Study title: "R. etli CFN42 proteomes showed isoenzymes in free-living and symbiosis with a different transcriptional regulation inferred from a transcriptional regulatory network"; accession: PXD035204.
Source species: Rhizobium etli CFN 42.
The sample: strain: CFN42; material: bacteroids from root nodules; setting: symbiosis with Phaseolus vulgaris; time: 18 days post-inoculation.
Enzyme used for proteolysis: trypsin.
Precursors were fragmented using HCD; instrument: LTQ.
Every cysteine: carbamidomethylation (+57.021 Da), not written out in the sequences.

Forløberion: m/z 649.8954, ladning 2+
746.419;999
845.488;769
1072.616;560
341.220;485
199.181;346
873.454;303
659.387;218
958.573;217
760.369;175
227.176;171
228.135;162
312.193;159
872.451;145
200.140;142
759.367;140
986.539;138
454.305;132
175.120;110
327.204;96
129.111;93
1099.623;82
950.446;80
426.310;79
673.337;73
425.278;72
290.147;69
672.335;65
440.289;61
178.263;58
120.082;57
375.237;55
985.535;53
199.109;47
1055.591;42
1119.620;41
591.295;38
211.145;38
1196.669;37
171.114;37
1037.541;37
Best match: LINLVSGQVSIR (99%)
Modified residues: none
Cleavages seen: 7 of 11
From protein: 3-oxoacyl-[acyl-carrier-protein] synthase 2 (fabF1, Q2KA88)
Position in protein: 145-156
Annotation: y1+ 175.120; y3+ 375.237; y6+ 659.387; y7+ 746.419; y8+ 845.488; y9+ 958.573; y10+ 1072.616; b2+ 227.176; b3+ 341.220; b4+ 454.305; y10-NH3+ 1055.591; a2+ 199.181; a4+ 426.310; internal IN-CO 200.140; internal IN 228.135; internal NLV 327.204; internal INLV 440.289